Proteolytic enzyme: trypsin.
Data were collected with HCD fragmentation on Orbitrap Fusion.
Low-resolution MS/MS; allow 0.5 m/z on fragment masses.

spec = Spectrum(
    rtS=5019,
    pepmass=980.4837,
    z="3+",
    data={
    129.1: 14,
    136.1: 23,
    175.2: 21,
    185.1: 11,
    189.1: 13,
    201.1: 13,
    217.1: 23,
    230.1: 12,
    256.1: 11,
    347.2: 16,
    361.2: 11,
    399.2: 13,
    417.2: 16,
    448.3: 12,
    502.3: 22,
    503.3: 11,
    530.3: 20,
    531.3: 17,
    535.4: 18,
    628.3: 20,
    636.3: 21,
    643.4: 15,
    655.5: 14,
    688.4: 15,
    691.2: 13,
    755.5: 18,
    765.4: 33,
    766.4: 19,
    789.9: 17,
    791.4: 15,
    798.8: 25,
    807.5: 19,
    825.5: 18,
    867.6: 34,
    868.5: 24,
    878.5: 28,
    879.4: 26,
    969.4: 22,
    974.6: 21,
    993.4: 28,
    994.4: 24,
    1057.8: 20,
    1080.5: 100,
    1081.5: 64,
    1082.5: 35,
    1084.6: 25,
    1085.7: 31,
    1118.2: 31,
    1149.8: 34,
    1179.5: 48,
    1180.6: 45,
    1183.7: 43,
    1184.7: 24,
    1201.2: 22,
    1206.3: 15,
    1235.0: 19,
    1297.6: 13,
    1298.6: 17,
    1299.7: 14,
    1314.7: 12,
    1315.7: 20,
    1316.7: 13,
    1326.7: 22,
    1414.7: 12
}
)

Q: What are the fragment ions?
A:
175.2	y1 +R
361.2	y3 +GE
448.3	y4 +S
535.4	y5 +S
636.3	y6 +T
765.4	y7 +E
878.5	y8 +I
993.4	y9 +D
1080.5	y10 +S
1179.5	y11 +V
1326.7	y12 +F
217.1	b2 +SE
417.2	b4 +EA
530.3	b5 +L
643.4	b6 +I
969.4	b9 +GRL
1084.6	b10 +D
1183.7	b11 +V
807.5	b15^2
399.2	b4-H2O
189.1	a2
502.3	a5
1297.6	b12 or y24^2
766.4	y7 isotope
1081.5	y10 isotope
1180.6	y11 isotope
1184.7	b11 isotope

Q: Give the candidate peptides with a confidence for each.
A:
#1 SEEALIGRLDVNTQSFVSDIETSSGER (high, 99%)

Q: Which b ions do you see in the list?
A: b2, b4, b5, b6, b9, b10, b11 and b15.

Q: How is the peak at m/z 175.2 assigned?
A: The peak at m/z 175.2 is assigned to y1, which represents the last residue (R), charge 1+.